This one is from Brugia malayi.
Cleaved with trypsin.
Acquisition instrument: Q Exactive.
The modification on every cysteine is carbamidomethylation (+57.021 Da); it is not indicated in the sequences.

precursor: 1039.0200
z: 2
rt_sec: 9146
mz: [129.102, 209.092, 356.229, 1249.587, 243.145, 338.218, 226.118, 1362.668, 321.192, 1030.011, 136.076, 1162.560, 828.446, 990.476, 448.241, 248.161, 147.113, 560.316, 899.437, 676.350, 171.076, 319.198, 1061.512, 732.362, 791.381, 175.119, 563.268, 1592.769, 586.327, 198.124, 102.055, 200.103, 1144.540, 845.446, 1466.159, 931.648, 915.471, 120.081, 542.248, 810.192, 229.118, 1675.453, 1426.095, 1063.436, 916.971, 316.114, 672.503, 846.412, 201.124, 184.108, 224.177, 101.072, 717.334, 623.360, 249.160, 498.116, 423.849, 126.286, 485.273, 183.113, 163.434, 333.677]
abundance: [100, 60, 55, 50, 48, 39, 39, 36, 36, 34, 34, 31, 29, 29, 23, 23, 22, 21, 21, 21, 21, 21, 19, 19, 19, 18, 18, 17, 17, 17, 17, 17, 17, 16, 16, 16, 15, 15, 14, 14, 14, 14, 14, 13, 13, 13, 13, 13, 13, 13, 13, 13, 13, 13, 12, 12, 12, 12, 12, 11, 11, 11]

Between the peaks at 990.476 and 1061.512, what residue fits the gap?
The separation is 71.036, consistent with alanine (A) at residue mass 71.037.

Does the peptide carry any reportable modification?
None.

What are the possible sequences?
- NKLETELSTAQADLDEATK [confident]

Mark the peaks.
147.113 -> y1+, 248.161 -> y2+, 319.198 -> y3+, 448.241 -> y4+, 563.268 -> y5+, 676.350 -> y6+, 791.381 -> y7+, 990.476 -> y9+, 1061.512 -> y10+, 1162.560 -> y11+, 1249.587 -> y12+, 1362.668 -> y13+, 1592.769 -> y15+, 243.145 -> b2+, 356.229 -> b3+, 485.273 -> b4+, 586.327 -> b5+, 828.446 -> b7+, 915.471 -> b8+, 129.102 -> y1-H2O+, 1144.540 -> y11-H2O+, 226.118 -> b2-NH3+, 338.218 -> b3-H2O+, 1030.011 -> p-H2O++, 183.113 -> int(LS-H2O), 200.103 -> int(AQ), 201.124 -> int(LS), 229.118 -> int(DL), 316.114 -> int(DEA), 101.072 -> immonium Q, 102.055 -> immonium E

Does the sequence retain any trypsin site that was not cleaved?
1 altogether: after K2.

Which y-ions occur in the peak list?
y1, y2, y3, y4, y5, y6, y7, y9, y10, y11, y12, y13 and y15.

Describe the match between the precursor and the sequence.
Calculated m/z: 1039.0184; error: +1.5 ppm.